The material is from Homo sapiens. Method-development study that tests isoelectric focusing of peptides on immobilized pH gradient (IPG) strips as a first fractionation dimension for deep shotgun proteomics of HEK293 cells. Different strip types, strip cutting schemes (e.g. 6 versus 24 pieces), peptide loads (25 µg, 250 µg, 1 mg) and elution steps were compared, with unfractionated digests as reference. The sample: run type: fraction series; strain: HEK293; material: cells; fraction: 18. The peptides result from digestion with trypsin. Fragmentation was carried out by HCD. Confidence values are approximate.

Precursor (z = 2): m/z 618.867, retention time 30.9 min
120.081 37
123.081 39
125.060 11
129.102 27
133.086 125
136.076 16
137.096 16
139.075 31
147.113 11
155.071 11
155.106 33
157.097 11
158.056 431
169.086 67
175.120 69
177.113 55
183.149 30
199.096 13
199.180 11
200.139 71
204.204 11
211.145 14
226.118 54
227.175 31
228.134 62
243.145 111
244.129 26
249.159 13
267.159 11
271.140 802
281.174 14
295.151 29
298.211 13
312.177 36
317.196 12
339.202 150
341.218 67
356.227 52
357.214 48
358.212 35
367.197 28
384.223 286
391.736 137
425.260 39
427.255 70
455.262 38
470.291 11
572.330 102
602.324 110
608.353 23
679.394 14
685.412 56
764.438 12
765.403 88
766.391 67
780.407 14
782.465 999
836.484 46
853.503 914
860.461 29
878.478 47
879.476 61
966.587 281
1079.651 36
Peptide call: [Carbamyl]-NLIAPIFLHR
Assignment confidence: 99%
Other contenders: n/a
Chemical formula: C58H93N17O13 | Share of listed intensity explained: 76% | Cleavages seen: 9 of 9 | Protein: Polycomb protein SUZ12 (SUZ12, Q15022) | Protein's organism: Homo sapiens
Labelled peaks:
120.081: imm(F)
158.056: b1
175.120: y1
183.149: PI-CO internal
199.180: LI-CO internal
211.145: PI internal
227.175: LI internal
243.145: a2
271.140: b2
295.151: y2-NH3
298.211: LIA internal
312.177: y2
356.227: a3
358.212: PIF internal
367.197: b3-NH3
384.223: b3
391.736: y6^2+
425.260: y3
427.255: y7^2+
455.262: b4
572.330: y4
608.353: PIFLH internal
685.412: y5
782.465: y6
836.484: y7-NH3
853.503: y7
966.587: y8